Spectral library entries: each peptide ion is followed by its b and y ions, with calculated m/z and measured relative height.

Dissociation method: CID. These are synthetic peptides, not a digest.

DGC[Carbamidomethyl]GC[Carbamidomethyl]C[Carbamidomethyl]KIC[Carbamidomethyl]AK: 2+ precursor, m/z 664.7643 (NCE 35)
-----
1182.4159(0.070) <b(10)>
1111.3788(0.050) <b(9)>
996.4424(0.130) <y(8)>
951.3481(0.110) <b(8)>
939.4209(0.040) <y(7)>
838.2640(0.060) <b(7)>
779.3903(0.080) <y(6)>
710.1691(0.020) <b(6)>
619.3596(0.150) <y(5)>
607.2509(1.000) <y(10)++>
578.7401(0.130) <y(9)++>
550.1384(0.020) <b(5)>
498.7248(0.060) <y(8)++>
491.2646(0.100) <y(4)>
476.1777(0.020) <b(8)++>
470.2141(0.010) <y(7)++>
378.1806(0.140) <y(3)>
333.0863(0.030) <b(3)>
218.1499(0.020) <y(2)>
-----

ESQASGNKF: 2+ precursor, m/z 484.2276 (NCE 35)
-----
802.3690(0.667) <b(8)>
751.3734(1.000) <y(7)>
674.2740(0.083) <b(7)>
623.3148(0.117) <y(6)>
560.2311(0.033) <b(6)>
552.2776(0.250) <y(5)>
503.2096(0.400) <b(5)>
465.2456(0.500) <y(4)>
419.7063(0.067) <y(8)++>
416.1776(0.117) <b(4)>
408.2242(0.050) <y(3)>
401.6881(0.350) <b(8)++>
376.1903(0.250) <y(7)++>
345.1405(0.050) <b(3)>
294.1812(0.150) <y(2)>
217.0819(0.467) <b(2)>
166.0863(0.467) <y(1)>
-----

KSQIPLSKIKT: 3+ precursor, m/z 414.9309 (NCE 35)
-----
995.6248(0.043) <b(9)>
899.5924(0.022) <y(8)>
786.5084(0.370) <y(7)>
754.4457(0.043) <b(7)>
689.4556(0.109) <y(6)>
667.4138(0.217) <b(6)>
576.3715(0.587) <y(5)>
562.3635(0.522) <b(10)++>
557.8452(1.000) <y(10)++>
554.3297(0.478) <b(5)>
514.3292(0.109) <y(9)++>
498.3160(0.109) <b(9)++>
489.3395(0.152) <y(4)>
457.2769(0.609) <b(4)>
450.2999(0.087) <y(8)++>
393.7578(0.522) <y(7)++>
377.7265(0.043) <b(7)++>
361.2445(0.109) <y(3)>
344.1928(0.109) <b(3)>
334.2105(0.152) <b(6)++>
288.6894(0.130) <y(5)++>
277.6685(0.217) <b(5)++>
248.1605(0.043) <y(2)>
245.1734(0.022) <y(4)++>
216.1343(0.370) <b(2)>
181.1259(0.022) <y(3)++>
120.0655(0.043) <y(1)>
-----

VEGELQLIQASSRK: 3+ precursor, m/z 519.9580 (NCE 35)
-----
729.8992(0.210) <y(13)++>
665.3779(1.000) <y(12)++>
636.8671(0.020) <y(11)++>
572.3458(0.050) <y(10)++>
229.1183(0.070) <b(2)>
-----

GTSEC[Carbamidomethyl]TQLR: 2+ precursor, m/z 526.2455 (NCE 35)
-----
893.4146(0.130) <y(7)>
877.3720(0.070) <b(8)>
806.3825(0.080) <y(6)>
764.2880(0.050) <b(7)>
677.3399(0.270) <y(5)>
636.2294(0.030) <b(6)>
535.1817(0.010) <b(5)>
517.3093(1.000) <y(4)>
497.7347(0.050) <y(8)++>
447.2109(0.500) <y(7)++>
416.2616(0.100) <y(3)>
403.6949(0.020) <y(6)++>
375.1510(0.050) <b(4)>
339.1736(0.050) <y(5)++>
288.2030(0.140) <y(2)>
175.1190(0.050) <y(1)>
159.0764(0.010) <b(2)>
-----

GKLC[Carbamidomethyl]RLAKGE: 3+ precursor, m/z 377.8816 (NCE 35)
-----
517.2980(0.030) <y(5)>
492.7922(0.080) <b(9)++>
473.7606(1.000) <y(8)++>
464.2815(0.070) <b(8)++>
459.2384(0.010) <b(4)>
417.2185(0.190) <y(7)++>
404.2140(0.020) <y(4)>
400.2340(0.030) <b(7)++>
337.2032(0.020) <y(6)++>
333.1768(0.020) <y(3)>
308.1734(0.020) <b(5)++>
299.2078(0.030) <b(3)>
230.1228(0.010) <b(4)++>
205.0819(0.020) <y(2)>
186.1237(0.100) <b(2)>
148.0604(0.030) <y(1)>
-----

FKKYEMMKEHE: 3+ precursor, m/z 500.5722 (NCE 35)
-----
1096.4438(0.060) <y(8)>
958.4525(0.030) <b(7)>
933.3805(0.050) <y(7)>
827.4120(0.040) <b(6)>
804.3379(0.080) <y(6)>
696.3715(0.090) <b(5)>
676.8281(1.000) <b(10)++>
673.2974(0.180) <y(5)>
612.7730(0.960) <y(9)++>
608.2986(0.050) <b(9)++>
567.3289(0.050) <b(4)>
548.7255(0.250) <y(8)++>
543.7773(0.080) <b(8)++>
542.2569(0.160) <y(4)>
479.7299(0.230) <b(7)++>
467.1939(0.070) <y(7)++>
414.1619(0.140) <y(3)>
404.2656(0.050) <b(3)>
402.6726(0.200) <y(6)++>
348.6894(0.020) <b(5)++>
337.1523(0.040) <y(5)++>
285.1194(0.080) <y(2)>
284.1681(0.010) <b(4)++>
276.1707(0.150) <b(2)>
271.6321(0.030) <y(4)++>
148.0604(0.030) <y(1)>
-----

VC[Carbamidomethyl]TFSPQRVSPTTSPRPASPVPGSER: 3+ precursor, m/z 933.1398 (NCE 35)
-----
1548.7476(0.100) <b(14)>
1461.7155(0.040) <b(13)>
1360.6678(0.030) <b(12)>
1336.6968(0.010) <y(13)>
1312.1503(0.800) <b(25)++>
1259.6201(0.010) <b(11)>
1249.6648(0.030) <y(12)>
1247.6290(0.080) <b(24)++>
1219.1328(0.020) <y(23)++>
1204.1130(0.080) <b(23)++>
1175.6023(0.020) <b(22)++>
1162.5674(0.140) <b(10)>
1152.6119(0.020) <y(11)>
1145.5985(0.060) <y(22)++>
1127.0759(1.000) <b(21)++>
1102.0825(0.010) <y(21)++>
1077.5416(0.100) <b(20)++>
1075.5353(0.100) <b(9)>
1053.5562(0.020) <y(20)++>
1029.0153(0.040) <b(19)++>
996.5109(0.790) <y(10)>
985.4993(0.060) <b(18)++>
976.4669(0.050) <b(8)>
911.4763(0.340) <y(18)++>
901.4543(0.610) <b(16)++>
899.4581(0.050) <y(9)>
861.9421(0.370) <y(17)++>
828.4210(0.130) <y(8)>
823.4037(0.030) <b(15)++>
820.3658(0.030) <b(7)>
818.4261(0.100) <y(16)++>
774.8774(0.010) <b(14)++>
741.3890(0.170) <y(7)>
719.3759(0.030) <y(14)++>
680.8375(0.010) <b(12)++>
668.8521(0.080) <y(13)++>
644.3362(0.030) <y(6)>
625.3360(0.130) <y(12)++>
581.7873(0.030) <b(10)++>
576.8096(0.020) <y(11)++>
545.2678(0.160) <y(5)>
498.7591(0.020) <y(10)++>
448.2150(0.020) <y(4)>
391.1936(0.020) <y(3)>
371.1981(0.040) <y(7)++>
361.1540(0.020) <b(3)>
304.1616(0.010) <y(2)>
-----

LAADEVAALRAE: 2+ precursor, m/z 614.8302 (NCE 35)
-----
1115.5691(0.023) <y(11)>
1081.6000(0.114) <b(11)>
1044.5320(0.159) <y(10)>
1010.5629(0.705) <b(10)>
973.4949(0.136) <y(9)>
858.4680(0.193) <y(8)>
854.4618(0.705) <b(9)>
741.3777(0.386) <b(8)>
729.4254(0.352) <y(7)>
670.3406(0.250) <b(7)>
630.3569(0.909) <y(6)>
599.3035(0.352) <b(6)>
559.3198(0.716) <y(5)>
558.2882(0.307) <y(11)++>
541.3036(0.625) <b(11)++>
522.7697(0.080) <y(10)++>
505.7851(1.000) <b(10)++>
500.2351(0.216) <b(5)>
488.2827(0.455) <y(4)>
487.2511(0.057) <y(9)++>
429.7376(0.068) <y(8)++>
375.1987(0.932) <y(3)>
371.1925(0.148) <b(4)>
315.6821(0.045) <y(6)++>
256.1656(0.045) <b(3)>
219.0975(0.159) <y(2)>
185.1284(0.045) <b(2)>
-----

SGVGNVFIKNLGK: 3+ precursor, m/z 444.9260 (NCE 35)
-----
623.3693(0.280) <y(12)++>
594.8586(0.890) <y(11)++>
545.3244(1.000) <y(10)++>
516.8137(0.050) <y(9)++>
459.7922(0.010) <y(8)++>
410.2580(0.020) <y(7)++>
244.1292(0.090) <b(3)>
216.1343(0.020) <y(4)++>
145.0608(0.050) <b(2)>
-----

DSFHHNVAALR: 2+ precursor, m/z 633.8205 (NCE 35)
-----
1092.5221(0.090) <b(10)>
979.4380(0.060) <b(9)>
917.5064(0.100) <y(8)>
908.4009(0.050) <b(8)>
837.3638(0.090) <b(7)>
780.4475(1.000) <y(7)>
738.2954(0.080) <b(6)>
643.3886(0.430) <y(6)>
576.3071(0.820) <y(10)++>
546.7647(0.020) <b(10)++>
532.7911(0.210) <y(9)++>
529.3456(0.140) <y(5)>
490.2227(0.060) <b(9)++>
487.1936(0.260) <b(4)>
459.2568(0.870) <y(8)++>
454.7041(0.020) <b(8)++>
430.2773(0.150) <y(4)>
390.7274(0.320) <y(7)++>
359.2401(0.060) <y(3)>
288.2030(0.030) <y(2)>
-----

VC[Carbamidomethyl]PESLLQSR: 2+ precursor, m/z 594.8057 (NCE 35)
-----
929.5051(1.000) <y(8)>
927.4604(0.020) <b(8)>
799.4019(0.020) <b(7)>
703.4097(0.020) <y(6)>
686.3178(0.020) <b(6)>
616.3777(0.010) <y(5)>
545.2715(0.060) <y(9)++>
503.2936(0.040) <y(4)>
465.2562(0.230) <y(8)++>
390.2096(0.020) <y(3)>
262.1510(0.010) <y(2)>
260.1064(0.260) <b(2)>
-----

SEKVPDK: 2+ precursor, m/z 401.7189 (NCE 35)
-----
715.3985(0.010) <y(6)>
656.3250(0.490) <b(6)>
586.3559(1.000) <y(5)>
541.2980(0.030) <b(5)>
458.2609(0.540) <y(4)>
444.2453(0.700) <b(4)>
359.1925(0.760) <y(3)>
358.2029(0.080) <y(6)++>
345.1768(0.170) <b(3)>
328.6661(0.020) <b(6)++>
293.6816(0.270) <y(5)++>
262.1397(0.060) <y(2)>
217.0819(0.370) <b(2)>
147.1128(0.250) <y(1)>
-----